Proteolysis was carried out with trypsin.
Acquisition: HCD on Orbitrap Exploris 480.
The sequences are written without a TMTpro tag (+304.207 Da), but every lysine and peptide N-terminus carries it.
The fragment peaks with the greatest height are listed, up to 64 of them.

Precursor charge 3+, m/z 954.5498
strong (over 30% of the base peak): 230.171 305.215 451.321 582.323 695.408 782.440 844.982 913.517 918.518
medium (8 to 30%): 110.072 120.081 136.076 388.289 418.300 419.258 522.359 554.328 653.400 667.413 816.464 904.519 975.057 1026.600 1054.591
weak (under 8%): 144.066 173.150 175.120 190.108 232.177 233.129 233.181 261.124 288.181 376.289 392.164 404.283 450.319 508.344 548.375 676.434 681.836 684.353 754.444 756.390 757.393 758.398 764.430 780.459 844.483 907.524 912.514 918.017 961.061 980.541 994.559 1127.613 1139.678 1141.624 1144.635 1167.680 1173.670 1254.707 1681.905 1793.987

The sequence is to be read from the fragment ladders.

Precursor (3+) at m/z 954.5498: neutral mass 2860.628 Da.

Take water plus a proton (19.018) as the start and read the y series from the C-terminus:
y1 451.321: +432.303 = K(+304.21)
y2 522.359: +71.038 = A
y3 653.400: +131.041 = M
y4 816.464: +163.064 = Y
y5 913.517: +97.053 = P
y6 1026.600: +113.083 = L/I
y7 1173.670: +147.070 = F
Beyond the last y ion, up to the whole peptide (MH+): 1687.96 = a gap (residues unknown)

b ladder as read from the N-terminus, with a proton (1.007) as the base:
b1 419.258: +418.251 = N with the terminal +304.21
b2 582.323: +163.065 = Y
b3 695.408: +113.085 = L/I
b4 782.440: +87.032 = S
b6 980.541: +198.101 = a mass that would fit P + T
b7 1127.613: +147.072 = F

Given the precursor mass, the b ion at 1127.613 and the y ion at 1173.670 break bonds that are 561.36 apart: a mass that would fit E + K(+304.21)

What the steps support is NYLS<198.101>F<561.36>FLPYMAK; they leave the rest open. I and L are not distinguished.

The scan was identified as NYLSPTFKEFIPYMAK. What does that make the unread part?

198.101 = PT (calculated 198.100)
561.36 = K[TMTpro]E (calculated 561.345)
The whole peptide comes to 2860.602 Da, against 2860.628 measured.

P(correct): 0.99
Ion assignments: 451.321: y1, 522.359: y2, 653.400: y3, 816.464: y4, 913.517: y5, 1026.600: y6, 1173.670: y7, 419.258: b1, 582.323: b2, 695.408: b3, 782.440: b4, 980.541: b6, 1127.613: b7, 780.459: b8^2+, 844.982: b9^2+, 918.518: b10^2+, 975.057: b11^2+, 764.430: b4-H2O, 554.328: a2, 667.413: a3, 754.444: a4, 233.129: internal-PY-CO, 261.124: internal-PY, 392.164: internal-PYM, 907.524: internal-PTFKE, 1054.591: internal-PTFKEF, 120.081: F immonium, 136.076: Y immonium, 305.215: tag ion